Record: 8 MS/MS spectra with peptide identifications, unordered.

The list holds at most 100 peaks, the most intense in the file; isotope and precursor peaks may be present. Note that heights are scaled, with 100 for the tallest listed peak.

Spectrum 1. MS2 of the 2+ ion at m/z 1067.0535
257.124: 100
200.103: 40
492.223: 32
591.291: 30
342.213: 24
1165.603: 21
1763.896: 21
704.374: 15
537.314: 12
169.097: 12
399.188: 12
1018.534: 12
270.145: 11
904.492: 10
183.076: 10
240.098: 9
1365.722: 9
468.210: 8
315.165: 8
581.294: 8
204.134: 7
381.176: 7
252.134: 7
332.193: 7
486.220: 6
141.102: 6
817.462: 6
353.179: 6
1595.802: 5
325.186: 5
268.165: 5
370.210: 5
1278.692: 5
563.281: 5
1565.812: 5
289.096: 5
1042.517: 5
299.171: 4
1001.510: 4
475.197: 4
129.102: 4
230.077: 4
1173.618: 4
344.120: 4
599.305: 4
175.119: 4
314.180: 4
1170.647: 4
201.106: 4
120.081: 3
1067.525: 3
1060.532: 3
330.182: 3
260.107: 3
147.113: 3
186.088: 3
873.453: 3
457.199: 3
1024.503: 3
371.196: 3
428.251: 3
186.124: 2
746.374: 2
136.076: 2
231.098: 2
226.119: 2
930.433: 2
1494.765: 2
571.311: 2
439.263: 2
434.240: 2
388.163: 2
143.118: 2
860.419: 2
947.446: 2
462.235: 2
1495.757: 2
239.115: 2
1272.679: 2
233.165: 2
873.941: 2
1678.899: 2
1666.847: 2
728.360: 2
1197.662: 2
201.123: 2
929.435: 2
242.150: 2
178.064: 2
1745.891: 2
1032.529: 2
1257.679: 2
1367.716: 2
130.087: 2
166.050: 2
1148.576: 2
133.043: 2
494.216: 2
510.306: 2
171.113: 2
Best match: AQGLPATESIFNSLIVC(cam)QGK (99%)
Precursor error: -0.5 ppm
Identified fragments: 120.08: imm F; 129.10: y(1)-H2O; 130.09: y(1)-NH3; 133.04: imm C(cam); 141.10: PA-CO internal; 143.12: GL-CO internal; 147.11: y(1); 169.10: PA internal; 171.11: GL internal; 183.08: b(2)-NH3; 186.09: QG internal; 186.12: y(2)-H2O; 200.10: b(2); 201.11: b(2) M+1; 201.12: SI internal; 204.13: y(2); 231.10: TE internal; 239.12: b(3)-H2O; 240.10: b(3)-NH3; 252.13: PAT-H2O internal; 257.12: b(3); 260.11: VC(cam) internal; 268.17: GLP internal; 270.15: PAT internal; 289.10: C(cam)Q internal; 299.17: QGL internal; 314.18: y(3)-H2O; 315.17: y(3)-NH3; 332.19: y(3); 342.21: a(4); 353.18: b(4)-NH3; 370.21: b(4); 388.16: VC(cam)Q internal; 399.19: PATE internal; 428.25: NSLI internal; 462.24: SIFN internal; 475.20: y(4)-NH3; 486.22: PATES internal; 492.22: y(4); 591.29: y(5); 599.31: PATESI internal; 704.37: y(6); 817.46: y(7); 873.45: y(16)-H2O^2; 873.94: y(16)-NH3^2; 904.49: y(8); 1001.51: y(9)-NH3; 1018.53: y(9); 1148.58: y(10)-NH3; 1165.60: y(10); 1278.69: y(11); 1365.72: y(12); 1494.77: y(13); 1495.76: y(13) M+1; 1595.80: y(14); 1666.85: y(15); 1745.89: y(16)-H2O; 1763.90: y(16)

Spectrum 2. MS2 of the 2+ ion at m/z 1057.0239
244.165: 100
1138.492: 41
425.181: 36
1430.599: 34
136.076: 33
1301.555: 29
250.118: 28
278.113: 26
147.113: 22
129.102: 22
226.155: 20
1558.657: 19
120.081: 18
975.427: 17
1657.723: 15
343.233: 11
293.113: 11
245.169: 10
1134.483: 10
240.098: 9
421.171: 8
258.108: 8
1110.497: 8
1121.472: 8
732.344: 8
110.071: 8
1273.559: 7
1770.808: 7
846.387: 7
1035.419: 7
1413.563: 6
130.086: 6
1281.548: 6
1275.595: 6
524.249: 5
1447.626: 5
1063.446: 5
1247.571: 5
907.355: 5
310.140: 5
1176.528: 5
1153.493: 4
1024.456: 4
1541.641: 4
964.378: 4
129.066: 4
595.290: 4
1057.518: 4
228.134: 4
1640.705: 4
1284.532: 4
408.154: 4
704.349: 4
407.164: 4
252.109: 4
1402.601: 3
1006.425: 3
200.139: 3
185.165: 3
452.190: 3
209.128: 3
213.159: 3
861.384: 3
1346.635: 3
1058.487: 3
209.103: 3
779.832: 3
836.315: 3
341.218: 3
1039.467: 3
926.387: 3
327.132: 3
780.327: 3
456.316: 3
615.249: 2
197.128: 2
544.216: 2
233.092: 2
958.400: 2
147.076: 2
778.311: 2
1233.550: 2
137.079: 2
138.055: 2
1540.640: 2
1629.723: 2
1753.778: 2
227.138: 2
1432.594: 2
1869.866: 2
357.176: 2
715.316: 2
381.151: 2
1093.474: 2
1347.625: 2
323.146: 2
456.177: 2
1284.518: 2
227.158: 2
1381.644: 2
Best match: NYFVAHNEYYEQVLVPK (99%)
Precursor error: +0.8 ppm
Identified fragments: 110.07: imm H; 120.08: imm F; 129.10: y(1)-H2O; 130.09: y(1)-NH3; 136.08: imm Y; 137.08: imm Y M+1; 147.11: y(1); 185.17: VL-CO internal; 197.13: VP internal; 200.14: QV-CO internal; 209.10: AH internal; 213.16: VL internal; 226.16: y(2)-H2O; 227.14: y(2)-NH3; 227.16: y(2)-H2O M+1; 228.13: QV internal; 240.10: EQ-H2O internal; 244.17: y(2); 245.17: y(2) M+1; 250.12: a(2); 252.11: HN internal; 258.11: EQ internal; 278.11: b(2); 293.11: EY internal; 323.15: AHN internal; 327.13: YY internal; 341.22: QVL internal; 343.23: y(3); 357.18: EQV internal; 381.15: HNE internal; 408.15: b(3)-NH3; 421.17: YEQ internal; 425.18: b(3); 452.19: AHNE internal; 456.18: EYY internal; 456.32: y(4); 524.25: b(4); 544.22: HNEY internal; 595.29: b(5); 704.35: a(6); 715.32: b(6)-NH3; 732.34: b(6); 779.83: b(12)^2; 780.33: b(12)^2 M+1; 846.39: b(7); 958.40: b(8)-NH3; 975.43: b(8); 1110.50: a(9); 1121.47: b(9)-NH3; 1138.49: b(9); 1273.56: a(10); 1284.53: b(10)-NH3; 1301.56: b(10); 1402.60: a(11); 1413.56: b(11)-NH3; 1430.60: b(11); 1540.64: b(12)-H2O; 1541.64: b(12)-NH3; 1558.66: b(12); 1629.72: a(13); 1640.71: b(13)-NH3; 1657.72: b(13); 1753.78: b(14)-NH3; 1770.81: b(14); 1869.87: b(15)

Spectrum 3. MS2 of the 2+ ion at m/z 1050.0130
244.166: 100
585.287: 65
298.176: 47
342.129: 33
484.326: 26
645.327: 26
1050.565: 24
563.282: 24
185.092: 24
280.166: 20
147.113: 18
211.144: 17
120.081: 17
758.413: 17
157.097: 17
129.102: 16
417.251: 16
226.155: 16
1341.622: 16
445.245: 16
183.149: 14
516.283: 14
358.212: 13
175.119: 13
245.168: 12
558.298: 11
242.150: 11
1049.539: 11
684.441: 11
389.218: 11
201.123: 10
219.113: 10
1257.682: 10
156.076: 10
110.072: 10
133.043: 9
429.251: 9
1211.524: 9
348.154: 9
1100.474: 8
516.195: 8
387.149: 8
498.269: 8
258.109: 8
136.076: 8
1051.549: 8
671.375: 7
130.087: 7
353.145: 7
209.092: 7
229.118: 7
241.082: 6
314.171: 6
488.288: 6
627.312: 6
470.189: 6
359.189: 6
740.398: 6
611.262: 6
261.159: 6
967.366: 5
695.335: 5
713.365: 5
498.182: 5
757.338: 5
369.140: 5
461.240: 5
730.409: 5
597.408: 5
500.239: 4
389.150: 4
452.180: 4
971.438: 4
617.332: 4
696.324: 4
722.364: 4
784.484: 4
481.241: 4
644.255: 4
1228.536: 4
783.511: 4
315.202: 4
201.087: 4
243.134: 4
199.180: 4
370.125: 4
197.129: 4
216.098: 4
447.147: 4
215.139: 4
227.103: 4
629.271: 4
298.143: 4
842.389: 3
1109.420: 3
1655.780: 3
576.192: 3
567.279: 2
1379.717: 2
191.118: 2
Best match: SPLFAELLQEEEQPEDPK (99%)
Precursor error: +0.4 ppm
Identified fragments: 120.08: imm F; 129.10: y(1)-H2O; 130.09: y(1)-NH3; 147.11: y(1); 157.10: a(2); 183.15: PL-CO internal; 185.09: b(2); 191.12: FA-CO internal; 201.09: AE internal; 209.09: PE-H2O internal; 211.14: PL internal; 215.14: EL-CO internal; 219.11: FA internal; 226.16: y(2)-H2O; 227.10: PE internal; 242.15: LQ internal; 243.13: EL internal; 244.17: y(2); 245.17: y(2) M+1; 258.11: QE internal; 261.16: LF internal; 280.17: b(3)-H2O; 298.18: b(3); 314.17: AEL internal; 342.13: PED internal; 348.15: FAE internal; 358.21: PLF internal; 359.19: y(3); 369.14: QEE-H2O internal; 387.15: QEE internal; 417.25: a(4); 429.25: PLFA internal; 445.25: b(4); 461.24: LFAE internal; 470.19: QPED internal; 488.29: a(5); 498.27: b(5)-H2O; 500.24: LQEE internal; 516.20: QEEE internal; 516.28: b(5); 558.30: PLFAE internal; 567.28: y(5)-H2O; 585.29: y(5); 617.33: a(6); 627.31: b(6)-H2O; 645.33: b(6); 671.38: PLFAEL internal; 695.34: y(6)-H2O; 696.32: y(6)-NH3; 730.41: a(7); 740.40: b(7)-H2O; 758.41: b(7); 842.39: y(7); 971.44: y(8); 1100.47: y(9); 1228.54: y(10); 1341.62: y(11)

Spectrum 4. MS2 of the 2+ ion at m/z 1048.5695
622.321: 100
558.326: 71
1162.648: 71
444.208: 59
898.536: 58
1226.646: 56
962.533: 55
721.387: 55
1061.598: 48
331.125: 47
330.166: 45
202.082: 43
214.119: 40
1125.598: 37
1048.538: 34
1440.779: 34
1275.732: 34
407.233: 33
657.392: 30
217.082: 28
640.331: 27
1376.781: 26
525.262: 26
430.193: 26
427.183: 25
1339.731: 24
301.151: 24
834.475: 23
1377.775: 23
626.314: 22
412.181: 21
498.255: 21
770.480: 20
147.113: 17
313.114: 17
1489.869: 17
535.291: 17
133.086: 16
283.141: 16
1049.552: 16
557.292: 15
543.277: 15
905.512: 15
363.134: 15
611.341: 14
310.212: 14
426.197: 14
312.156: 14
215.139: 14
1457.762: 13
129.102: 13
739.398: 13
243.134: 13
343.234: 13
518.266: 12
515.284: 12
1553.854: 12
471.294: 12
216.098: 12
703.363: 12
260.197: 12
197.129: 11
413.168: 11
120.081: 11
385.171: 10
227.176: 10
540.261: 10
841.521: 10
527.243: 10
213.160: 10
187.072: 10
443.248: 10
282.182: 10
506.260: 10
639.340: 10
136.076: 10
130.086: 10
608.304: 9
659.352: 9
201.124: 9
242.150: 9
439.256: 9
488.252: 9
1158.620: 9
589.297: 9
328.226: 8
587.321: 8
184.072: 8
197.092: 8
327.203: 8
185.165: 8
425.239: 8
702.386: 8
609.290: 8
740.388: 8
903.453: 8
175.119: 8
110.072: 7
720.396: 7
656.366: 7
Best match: VNSELLTLTYGALVSQM(ox)LK (99%)
Precursor error: +0.5 ppm
Identified fragments: 129.10: y(1)-H2O; 130.09: y(1)-NH3; 136.08: imm Y; 147.11: y(1); 197.09: b(2)-NH3; 214.12: b(2); 242.15: GAL internal; 260.20: y(2); 283.14: b(3)-H2O; 301.15: b(3); 310.21: LLT-H2O internal; 312.16: SEL-H2O internal; 313.11: NSE-H2O internal; 328.23: LLT internal; 330.17: SEL internal; 331.13: NSE internal; 343.23: y(3)-CH4SO; 363.13: SQM(ox) internal; 407.23: y(3); 412.18: b(4)-H2O; 413.17: b(4)-NH3; 430.19: b(4); 443.25: SELL internal; 444.21: NSEL internal; 471.29: y(4)-CH4SO; 515.28: a(5); 518.27: y(4)-NH3; 525.26: b(5)-H2O; 535.29: y(4); 543.28: b(5); 558.33: y(5)-CH4SO; 622.32: y(5); 639.34: b(6)-NH3; 656.37: b(6); 657.39: y(6)-CH4SO; 721.39: y(6); 739.40: b(7)-H2O; 740.39: b(7)-NH3; 770.48: y(7)-CH4SO; 834.48: y(7); 841.52: y(8)-CH4SO; 898.54: y(9)-CH4SO; 905.51: y(8); 962.53: y(9); 1061.60: y(10)-CH4SO; 1125.60: y(10); 1162.65: y(11)-CH4SO; 1226.65: y(11); 1275.73: y(12)-CH4SO; 1339.73: y(12); 1376.78: y(13)-CH4SO; 1377.78: y(13)-CH4SO M+1; 1440.78: y(13); 1489.87: y(14)-CH4SO; 1553.85: y(14)

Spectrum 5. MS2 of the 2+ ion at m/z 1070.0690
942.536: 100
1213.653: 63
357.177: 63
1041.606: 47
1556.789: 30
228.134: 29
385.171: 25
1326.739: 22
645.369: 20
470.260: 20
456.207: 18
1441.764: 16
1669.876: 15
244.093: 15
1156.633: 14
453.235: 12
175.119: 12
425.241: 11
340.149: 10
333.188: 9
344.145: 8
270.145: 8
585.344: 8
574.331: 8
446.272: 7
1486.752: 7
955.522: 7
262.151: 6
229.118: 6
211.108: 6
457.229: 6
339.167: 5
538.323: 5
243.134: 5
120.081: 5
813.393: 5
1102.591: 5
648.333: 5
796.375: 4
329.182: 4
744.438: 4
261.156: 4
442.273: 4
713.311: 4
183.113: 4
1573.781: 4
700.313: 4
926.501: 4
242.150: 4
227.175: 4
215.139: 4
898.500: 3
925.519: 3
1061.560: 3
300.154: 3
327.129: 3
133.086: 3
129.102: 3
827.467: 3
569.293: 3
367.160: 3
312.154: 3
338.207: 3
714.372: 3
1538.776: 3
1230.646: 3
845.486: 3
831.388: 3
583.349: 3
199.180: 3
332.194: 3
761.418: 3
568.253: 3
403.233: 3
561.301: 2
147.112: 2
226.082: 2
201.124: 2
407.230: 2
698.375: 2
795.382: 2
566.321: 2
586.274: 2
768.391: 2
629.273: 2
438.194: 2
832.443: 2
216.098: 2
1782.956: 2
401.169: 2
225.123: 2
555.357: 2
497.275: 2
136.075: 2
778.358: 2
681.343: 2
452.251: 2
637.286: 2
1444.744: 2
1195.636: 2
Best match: LNELLDDLGDVPTVAQLASR (99%)
Precursor error: +0.7 ppm
Identified fragments: 175.12: y(1); 183.11: TV-H2O internal; 199.18: LL-CO internal; 201.12: TV internal; 211.11: b(2)-NH3; 215.14: EL-CO internal; 216.10: NE-CO internal; 225.12: EL-H2O internal; 226.08: NE-H2O internal; 227.18: LL internal; 228.13: b(2); 229.12: LD internal; 242.15: QL internal; 243.13: EL internal; 244.09: NE internal; 262.15: y(2); 312.15: DVP internal; 329.18: a(3); 333.19: y(3); 339.17: b(3)-H2O; 340.15: b(3)-NH3; 344.15: LDD internal; 357.18: b(3); 401.17: DDLG internal; 442.27: a(4); 446.27: y(4); 452.25: b(4)-H2O; 453.24: b(4)-NH3; 457.23: LLDD internal; 470.26: b(4); 497.28: PTVAQ internal; 555.36: a(5); 566.32: b(5)-NH3; 574.33: y(5); 583.35: b(5); 645.37: y(6); 681.34: b(6)-NH3; 698.38: b(6); 744.44: y(7); 795.38: b(7)-H2O; 796.38: b(7)-NH3; 813.39: b(7); 827.47: y(8)-H2O; 845.49: y(8); 925.52: y(9)-NH3; 942.54: y(9); 1041.61: y(10); 1061.56: prec-NH3^2; 1156.63: y(11); 1195.64: y(12)-H2O; 1213.65: y(12); 1326.74: y(13); 1441.76: y(14); 1538.78: y(15)-H2O; 1556.79: y(15); 1669.88: y(16); 1782.96: y(17)

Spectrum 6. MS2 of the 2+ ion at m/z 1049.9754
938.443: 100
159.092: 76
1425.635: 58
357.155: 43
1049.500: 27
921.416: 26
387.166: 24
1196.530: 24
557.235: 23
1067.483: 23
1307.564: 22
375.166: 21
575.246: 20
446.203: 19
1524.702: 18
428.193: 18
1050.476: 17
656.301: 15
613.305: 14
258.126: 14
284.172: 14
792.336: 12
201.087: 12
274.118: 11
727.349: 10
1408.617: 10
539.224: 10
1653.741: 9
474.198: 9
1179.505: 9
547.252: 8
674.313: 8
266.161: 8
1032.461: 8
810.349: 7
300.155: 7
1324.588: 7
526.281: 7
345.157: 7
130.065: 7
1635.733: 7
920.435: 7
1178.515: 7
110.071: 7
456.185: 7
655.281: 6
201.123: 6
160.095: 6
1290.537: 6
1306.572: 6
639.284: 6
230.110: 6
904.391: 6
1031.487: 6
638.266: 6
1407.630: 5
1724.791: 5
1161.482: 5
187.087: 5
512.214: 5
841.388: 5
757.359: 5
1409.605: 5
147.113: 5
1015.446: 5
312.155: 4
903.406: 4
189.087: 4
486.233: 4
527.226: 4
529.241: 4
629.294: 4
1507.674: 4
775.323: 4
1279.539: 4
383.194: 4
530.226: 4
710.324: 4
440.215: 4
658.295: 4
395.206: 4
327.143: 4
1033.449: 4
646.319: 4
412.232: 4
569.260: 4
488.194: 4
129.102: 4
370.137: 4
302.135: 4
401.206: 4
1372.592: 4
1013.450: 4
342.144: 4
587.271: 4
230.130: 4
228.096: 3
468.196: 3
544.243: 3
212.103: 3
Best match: TSWAEVTQEEPNNSNQHK (99%)
Precursor error: +0.5 ppm
Identified fragments: 110.07: imm H; 129.10: y(1)-H2O; 147.11: y(1); 159.09: imm W; 160.10: imm W M+1; 189.09: b(2); 201.09: AE internal; 201.12: VT internal; 212.10: PN internal; 230.11: TQ internal; 230.13: WA-CO internal; 258.13: WA internal; 266.16: y(2)-H2O; 274.12: SW internal; 284.17: y(2); 300.16: AEV internal; 327.14: SWA-H2O internal; 345.16: SWA internal; 357.16: b(3)-H2O; 375.17: b(3); 387.17: WAE internal; 395.21: y(3)-NH3; 401.21: AEVT internal; 412.23: y(3); 428.19: b(4)-H2O; 446.20: b(4); 474.20: SWAE internal; 486.23: WAEV internal; 488.19: TQEE internal; 527.23: PNNSN internal; 547.25: a(5); 557.24: b(5)-H2O; 575.25: b(5); 613.31: y(5); 646.32: a(6); 655.28: PNNSNQ internal; 656.30: b(6)-H2O; 674.31: b(6); 710.32: y(6)-NH3; 727.35: y(6); 841.39: y(7); 920.44: y(8)-H2O; 921.42: y(8)-NH3; 938.44: y(8); 1032.46: b(9); 1033.45: b(9) M+1; 1067.48: y(9); 1178.52: y(10)-H2O; 1179.51: y(10)-NH3; 1196.53: y(10); 1306.57: y(11)-H2O; 1307.56: y(11)-NH3; 1324.59: y(11); 1372.59: b(12); 1407.63: y(12)-H2O; 1408.62: y(12)-NH3; 1409.61: y(12)-NH3 M+1; 1425.64: y(12); 1507.67: y(13)-NH3; 1524.70: y(13); 1635.73: y(14)-H2O; 1653.74: y(14); 1724.79: y(15)

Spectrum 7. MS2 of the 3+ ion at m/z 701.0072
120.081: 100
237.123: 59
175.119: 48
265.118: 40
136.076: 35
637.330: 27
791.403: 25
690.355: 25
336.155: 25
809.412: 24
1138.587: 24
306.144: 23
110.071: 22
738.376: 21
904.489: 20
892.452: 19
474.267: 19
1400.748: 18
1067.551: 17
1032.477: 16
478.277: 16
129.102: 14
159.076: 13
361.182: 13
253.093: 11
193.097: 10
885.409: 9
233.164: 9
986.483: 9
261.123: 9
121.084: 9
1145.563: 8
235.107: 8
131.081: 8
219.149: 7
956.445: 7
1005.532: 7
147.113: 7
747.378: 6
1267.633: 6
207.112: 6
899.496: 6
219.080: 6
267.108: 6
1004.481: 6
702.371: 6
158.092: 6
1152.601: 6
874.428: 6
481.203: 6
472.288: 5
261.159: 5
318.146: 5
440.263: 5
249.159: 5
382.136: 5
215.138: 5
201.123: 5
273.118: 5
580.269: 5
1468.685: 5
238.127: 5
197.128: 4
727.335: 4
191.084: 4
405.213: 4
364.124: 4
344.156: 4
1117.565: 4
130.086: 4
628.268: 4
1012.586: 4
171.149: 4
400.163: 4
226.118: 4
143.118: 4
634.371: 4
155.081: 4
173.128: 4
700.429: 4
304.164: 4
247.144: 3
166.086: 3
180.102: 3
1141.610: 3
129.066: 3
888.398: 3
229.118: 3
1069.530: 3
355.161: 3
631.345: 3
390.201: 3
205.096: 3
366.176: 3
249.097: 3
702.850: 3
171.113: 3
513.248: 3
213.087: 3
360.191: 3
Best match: TGFVVEHDFIM(ox)ATYLADR (99%)
Precursor error: +0.5 ppm
Identified fragments: 110.07: imm H; 120.08: imm F; 121.08: imm F M+1; 131.08: a(2); 136.08: imm Y; 158.09: y(1)-NH3; 159.08: b(2); 175.12: y(1); 191.08: M(ox)A-CO internal; 201.12: VE-CO internal; 205.10: GF internal; 219.08: M(ox)A internal; 219.15: FV-CO internal; 229.12: VE internal; 233.16: FI-CO internal; 237.12: TY-CO internal; 238.13: TY-CO internal M+1; 247.14: FV internal; 249.10: EH-H2O internal; 253.09: HD internal; 261.12: IM(ox) internal; 261.16: FI internal; 265.12: TY internal; 267.11: EH internal; 273.12: y(2)-NH3; 304.16: GFV internal; 306.14: b(3); 318.15: ATY-H2O internal; 336.16: ATY internal; 344.16: y(3)-NH3; 361.18: y(3); 364.12: EHD-H2O internal; 366.18: VEH internal; 382.14: EHD internal; 400.16: HDF internal; 405.21: b(4); 474.27: y(4); 481.20: VEHD internal; 513.25: HDFI internal; 637.33: y(5); 738.38: y(6); 791.40: y(7)-H2O; 809.41: y(7); 885.41: b(8); 892.45: y(8)-CH4SO; 956.45: y(8); 1004.48: a(9); 1005.53: y(9)-CH4SO; 1032.48: b(9); 1069.53: y(9); 1117.57: a(10); 1145.56: b(10); 1152.60: y(10)-CH4SO; 1267.63: y(11)-CH4SO; 1468.69: y(12)

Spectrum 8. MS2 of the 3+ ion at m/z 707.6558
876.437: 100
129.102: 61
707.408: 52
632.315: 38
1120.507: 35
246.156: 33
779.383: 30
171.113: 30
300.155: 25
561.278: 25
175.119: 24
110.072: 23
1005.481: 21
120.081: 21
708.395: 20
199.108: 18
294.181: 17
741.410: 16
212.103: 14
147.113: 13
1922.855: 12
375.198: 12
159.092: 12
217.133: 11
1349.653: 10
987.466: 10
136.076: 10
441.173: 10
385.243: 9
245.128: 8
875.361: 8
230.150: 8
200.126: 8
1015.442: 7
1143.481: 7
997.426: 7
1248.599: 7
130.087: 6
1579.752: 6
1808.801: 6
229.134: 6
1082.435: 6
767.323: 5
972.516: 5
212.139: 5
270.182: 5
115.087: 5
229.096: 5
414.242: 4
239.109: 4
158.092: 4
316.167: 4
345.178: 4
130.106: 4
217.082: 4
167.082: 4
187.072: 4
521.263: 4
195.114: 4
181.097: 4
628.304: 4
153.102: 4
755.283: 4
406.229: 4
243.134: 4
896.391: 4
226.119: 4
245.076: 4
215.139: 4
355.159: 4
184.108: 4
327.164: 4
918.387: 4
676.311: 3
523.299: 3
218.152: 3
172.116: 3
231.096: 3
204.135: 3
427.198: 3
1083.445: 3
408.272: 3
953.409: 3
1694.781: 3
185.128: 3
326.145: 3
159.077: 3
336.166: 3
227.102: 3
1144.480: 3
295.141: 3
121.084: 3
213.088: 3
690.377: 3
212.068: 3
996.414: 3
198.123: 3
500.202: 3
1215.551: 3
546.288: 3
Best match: TPNNDTETKDEPFAWEAR (99%)
Precursor error: +0.4 ppm
Identified fragments: 120.08: imm F; 121.08: imm F M+1; 158.09: y(1)-NH3; 159.09: imm W; 171.11: a(2); 172.12: a(2) M+1; 175.12: y(1); 181.10: b(2)-H2O; 184.11: PN-CO internal; 199.11: b(2); 212.10: PN internal; 212.14: TK-H2O internal; 213.09: TE-H2O internal; 217.08: DT internal; 217.13: PF-CO internal; 227.10: EP internal; 229.10: NN internal; 230.15: TK internal; 231.10: TE internal; 245.08: DE internal; 245.13: PF internal; 246.16: y(2); 295.14: b(3)-H2O; 316.17: PFA internal; 326.15: PNN internal; 327.16: TKD-H2O internal; 345.18: TKD internal; 375.20: y(3); 427.20: b(4); 441.17: PNND internal; 561.28: y(4); 632.32: y(5); 755.28: b(7)-NH3; 779.38: y(6); 876.44: y(7); 896.39: y(15)-NH3^2; 953.41: y(16)-NH3^2; 987.47: y(8)-H2O; 1005.48: y(8); 1120.51: y(9); 1248.60: y(10); 1349.65: y(11); 1579.75: y(13); 1694.78: y(14); 1808.80: y(15); 1922.86: y(16)

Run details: The study's record names Spodoptera frugiperda and Trichoplusia ni. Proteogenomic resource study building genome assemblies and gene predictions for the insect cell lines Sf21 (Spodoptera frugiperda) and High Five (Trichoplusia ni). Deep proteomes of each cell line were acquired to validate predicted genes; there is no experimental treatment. Protein cleavage by trypsin. These are deconvoluted peaks, so an ion of higher charge, the precursor included, can appear at its 1+ m/z.